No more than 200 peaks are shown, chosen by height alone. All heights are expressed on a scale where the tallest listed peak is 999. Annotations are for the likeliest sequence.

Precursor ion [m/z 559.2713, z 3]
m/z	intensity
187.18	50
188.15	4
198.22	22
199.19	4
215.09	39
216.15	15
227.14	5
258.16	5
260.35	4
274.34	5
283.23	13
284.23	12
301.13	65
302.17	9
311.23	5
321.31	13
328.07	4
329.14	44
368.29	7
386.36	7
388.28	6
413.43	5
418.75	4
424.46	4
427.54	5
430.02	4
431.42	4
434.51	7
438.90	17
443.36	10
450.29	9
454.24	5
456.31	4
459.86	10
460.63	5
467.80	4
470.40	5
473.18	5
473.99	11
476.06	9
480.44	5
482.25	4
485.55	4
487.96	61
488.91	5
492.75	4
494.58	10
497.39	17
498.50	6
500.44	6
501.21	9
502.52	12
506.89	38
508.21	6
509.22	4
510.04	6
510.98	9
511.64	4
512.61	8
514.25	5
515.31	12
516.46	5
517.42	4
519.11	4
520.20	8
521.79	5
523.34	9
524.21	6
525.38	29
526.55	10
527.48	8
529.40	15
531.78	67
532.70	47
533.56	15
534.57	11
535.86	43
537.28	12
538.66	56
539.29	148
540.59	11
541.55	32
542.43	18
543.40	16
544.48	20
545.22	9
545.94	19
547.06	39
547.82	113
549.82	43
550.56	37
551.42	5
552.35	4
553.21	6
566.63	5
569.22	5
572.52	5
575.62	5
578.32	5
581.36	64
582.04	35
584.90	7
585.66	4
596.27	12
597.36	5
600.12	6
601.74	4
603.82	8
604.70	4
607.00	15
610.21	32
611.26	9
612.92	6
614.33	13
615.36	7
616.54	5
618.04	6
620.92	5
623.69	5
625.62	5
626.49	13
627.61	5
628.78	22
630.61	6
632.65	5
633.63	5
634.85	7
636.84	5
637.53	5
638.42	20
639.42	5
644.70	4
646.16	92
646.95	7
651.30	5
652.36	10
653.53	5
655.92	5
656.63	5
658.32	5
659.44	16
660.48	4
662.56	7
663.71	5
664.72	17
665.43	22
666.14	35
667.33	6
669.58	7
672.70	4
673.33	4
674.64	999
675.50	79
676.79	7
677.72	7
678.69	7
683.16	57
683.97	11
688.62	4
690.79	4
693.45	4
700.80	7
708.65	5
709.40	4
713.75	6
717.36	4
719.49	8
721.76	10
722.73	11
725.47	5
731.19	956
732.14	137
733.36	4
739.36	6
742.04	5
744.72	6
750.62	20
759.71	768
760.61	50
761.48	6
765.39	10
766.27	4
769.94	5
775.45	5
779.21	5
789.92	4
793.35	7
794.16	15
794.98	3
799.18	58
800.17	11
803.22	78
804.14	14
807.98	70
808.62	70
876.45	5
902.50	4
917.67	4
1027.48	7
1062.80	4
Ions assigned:
* 638.42 = y6
* 531.78 = y9^2
* 581.36 = y10^2
* 646.16 = y11^2
* 674.64 = y12^2
* 731.19 = y13^2
* 759.71 = y14^2
* 803.22 = y15^2
* 329.14 = b4
* 639.42 = y6 13C
Rank 1: ASGLGEVWTHSTESSK 0.99
Modified residues: none

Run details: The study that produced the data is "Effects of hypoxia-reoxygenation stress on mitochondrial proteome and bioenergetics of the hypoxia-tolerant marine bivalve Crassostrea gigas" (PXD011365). Species sampled: Magallana gigas. Sample conditions: material: gill mitochondria. Proteolysis: trypsin. Fragmentation | CID. Fragments were measured at unit resolution, so match them within 0.5 m/z.